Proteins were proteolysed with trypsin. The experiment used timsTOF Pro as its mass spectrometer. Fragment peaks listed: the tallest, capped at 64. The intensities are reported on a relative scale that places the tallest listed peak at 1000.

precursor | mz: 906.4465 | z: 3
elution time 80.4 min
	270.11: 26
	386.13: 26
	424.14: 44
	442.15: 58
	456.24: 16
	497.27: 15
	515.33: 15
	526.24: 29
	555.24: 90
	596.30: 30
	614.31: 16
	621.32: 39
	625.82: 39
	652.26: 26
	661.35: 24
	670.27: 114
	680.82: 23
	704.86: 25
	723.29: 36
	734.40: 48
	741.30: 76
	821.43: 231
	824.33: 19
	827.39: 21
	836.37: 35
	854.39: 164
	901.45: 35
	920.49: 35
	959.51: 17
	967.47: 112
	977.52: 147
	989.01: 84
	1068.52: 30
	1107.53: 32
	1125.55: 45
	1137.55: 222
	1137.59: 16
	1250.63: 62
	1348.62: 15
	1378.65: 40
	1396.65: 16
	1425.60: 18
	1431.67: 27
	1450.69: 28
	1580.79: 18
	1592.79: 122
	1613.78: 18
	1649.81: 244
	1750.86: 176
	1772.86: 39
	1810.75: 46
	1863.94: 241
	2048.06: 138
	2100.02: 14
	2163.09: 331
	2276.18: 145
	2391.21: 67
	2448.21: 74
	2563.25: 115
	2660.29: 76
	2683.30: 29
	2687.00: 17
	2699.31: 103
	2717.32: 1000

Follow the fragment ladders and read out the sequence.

Given a precursor m/z of 906.4465 and a charge of 3+, the neutral mass equals 2716.318 Da.

In the y series, reading runs from the C-terminus and begins at water plus a proton (19.018):
y? 621.32: +602.30 = a gap of unknown composition
y? 734.40: +113.08 = L/I
y? 821.43: +87.03 = S
y? 920.49: +99.06 = V
y? 977.52: +57.03 = G
y? 1137.55: +160.03 = C(+57.02)
y? 1250.63: +113.08 = L/I
y? 1592.79: +342.16 = a gap of unknown composition
y? 1649.81: +57.02 = G
y? 1750.86: +101.05 = T
y? 1863.94: +113.08 = L/I
y? 2048.06: +184.12 = a gap (could be A + L/I, in either order)
y? 2163.09: +115.03 = D
y? 2276.18: +113.09 = L/I
y? 2391.21: +115.03 = D
y? 2563.25: +172.04 = a gap (could be D + G, in either order)
y? 2660.29: +97.04 = P
End of the y ladder to MH+: 57.03 = G

b ladder, read from the N-terminal end, beginning with a proton (1.007):
b? 270.11: +269.10 = a gap of unknown composition
b? 442.15: +172.04 = a gap (could be D + G, in either order)
b? 555.24: +113.09 = L/I
b? 670.27: +115.03 = D
b? 741.30: +71.03 = A
b? 854.39: +113.09 = L/I
b? 967.47: +113.08 = L/I
b? 1068.52: +101.05 = T
b? 1125.55: +57.03 = G
b? 1580.79: +455.24 = a gap of unknown composition

Across the two ladders, b 270.11 to the complement of y 2563.25: 115.03 = D
Across the two ladders, b 270.11 to the complement of y 2391.21: 57.01 = G

The steps fix GPDGDLDALLTG<gap 342.16>LC[+57.0215]GVSL<gap 602.30>, where a mass stands for residues that they leave open. Any L could be I.

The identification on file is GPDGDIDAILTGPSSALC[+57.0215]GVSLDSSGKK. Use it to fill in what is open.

342.16: PSSA, 342.154 by calculation
602.30: DSSGKK, 602.302 by calculation
Its calculated mass is 2716.323 Da, and the precursor gives 2716.318.

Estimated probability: 0.99
Peak identities:
p 2717.32
y22 2163.09
y17 1649.81
y19 1863.94
y8 821.43
y11 1137.55
y18 1750.86
b9 854.39
y10 977.52
y23 2276.18
y21 2048.06
y16 1592.79
y26 2563.25
b7 670.27
b10 967.47
b6 555.24
y20^2+ 989.01
y27 2660.29
b8 741.30
y25 2448.21
y24 2391.21
y12 1250.63
b5 442.15
y7 734.40
b12 1125.55
b5-H2O 424.14
b15-H2O 1378.65
y12^2+ 625.82
y6 621.32
b8-H2O 723.29
b9-H2O 836.37
y9 920.49
b12-H2O 1107.53
b11 1068.52
b3 270.11
b7-H2O 652.26
y14^2+ 704.86
y13^2+ 661.35
b17 1580.79
y10-H2O 959.51
internal PSSAL 456.24
b15 1396.65